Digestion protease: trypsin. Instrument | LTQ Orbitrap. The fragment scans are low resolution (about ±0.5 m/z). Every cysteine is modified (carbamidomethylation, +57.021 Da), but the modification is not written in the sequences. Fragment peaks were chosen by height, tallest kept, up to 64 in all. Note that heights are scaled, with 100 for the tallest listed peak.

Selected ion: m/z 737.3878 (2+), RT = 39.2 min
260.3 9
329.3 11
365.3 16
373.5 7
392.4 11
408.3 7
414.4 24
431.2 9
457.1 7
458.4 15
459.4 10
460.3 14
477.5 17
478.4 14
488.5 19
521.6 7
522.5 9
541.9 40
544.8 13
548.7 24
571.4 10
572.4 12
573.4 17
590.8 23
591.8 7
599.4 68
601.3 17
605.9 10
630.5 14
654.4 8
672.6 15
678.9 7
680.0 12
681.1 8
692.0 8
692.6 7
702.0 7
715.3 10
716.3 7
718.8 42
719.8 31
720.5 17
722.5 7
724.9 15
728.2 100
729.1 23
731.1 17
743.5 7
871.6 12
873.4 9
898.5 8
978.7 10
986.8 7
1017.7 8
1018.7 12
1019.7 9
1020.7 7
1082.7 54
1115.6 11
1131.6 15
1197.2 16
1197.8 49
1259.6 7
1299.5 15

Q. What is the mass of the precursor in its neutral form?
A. 1472.761 Da, obtained as 2 × (m/z − 1.00728).

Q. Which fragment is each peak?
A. y4 488.5, y5 601.3, y6 672.6, y7 743.5, y8 871.6, y10 1082.7, y10++ 541.9, y11 1197.8, y11++ 599.4, b3 392.4, b8 873.4, b9 986.8, b10 1115.6, b12 1299.5, y6-H2O 654.4, prec-H2O++ 728.2

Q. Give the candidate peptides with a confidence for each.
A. LYDPNQAALEALR, 0.98

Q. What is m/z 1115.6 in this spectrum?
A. The ion observed at m/z 1115.6 is b10. It represents the first 10 residues (LYDPNQAALE), charge 1+.